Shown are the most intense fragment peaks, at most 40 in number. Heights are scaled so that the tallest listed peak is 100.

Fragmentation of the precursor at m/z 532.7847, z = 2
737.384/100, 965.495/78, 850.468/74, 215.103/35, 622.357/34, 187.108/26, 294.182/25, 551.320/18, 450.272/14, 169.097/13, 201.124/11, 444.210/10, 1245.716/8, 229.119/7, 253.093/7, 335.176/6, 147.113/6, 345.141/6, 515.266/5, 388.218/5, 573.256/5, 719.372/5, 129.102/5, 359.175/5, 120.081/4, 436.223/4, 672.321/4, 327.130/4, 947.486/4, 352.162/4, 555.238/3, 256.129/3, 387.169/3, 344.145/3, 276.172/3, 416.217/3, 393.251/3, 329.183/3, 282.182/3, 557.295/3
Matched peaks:
ion	m/z
y1 +K	147.113
y2 +F	294.182
y3 +V	393.251
y4 +G	450.272
y5 +T	551.320
y6 +A	622.357
y7 +D	737.384
y8 +I	850.468
y9 +D	965.495
b2 +VD	215.103
b7	672.321
y1-H2O	129.102
y2-H2O	276.172
y7-H2O	719.372
y9-H2O	947.486
a2	187.108
internal DI-CO	201.124
internal DI	229.119
internal ATGV	329.183
internal DID	344.145
internal DATG	345.141
imm(F)	120.081
Best hit: VDIDATGVFK
How sure: very high, 99%
PTMs: none
Calculated mass: 1063.5550 Da
Backbone bonds with an ion: 9 of 9
Precursor neutral mass: 1063.555 Da

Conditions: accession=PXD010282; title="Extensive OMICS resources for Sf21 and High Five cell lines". The study's record names Spodoptera frugiperda and Trichoplusia ni. Sample details: strain: High Five; material: cells; extract: tryptic peptides, high pH reversed-phase prefractionated; method: MaxQuant Andromeda peak list, HCD FTMS. Digest: trypsin. The software merged each recognised isotope cluster into one peak at charge 1.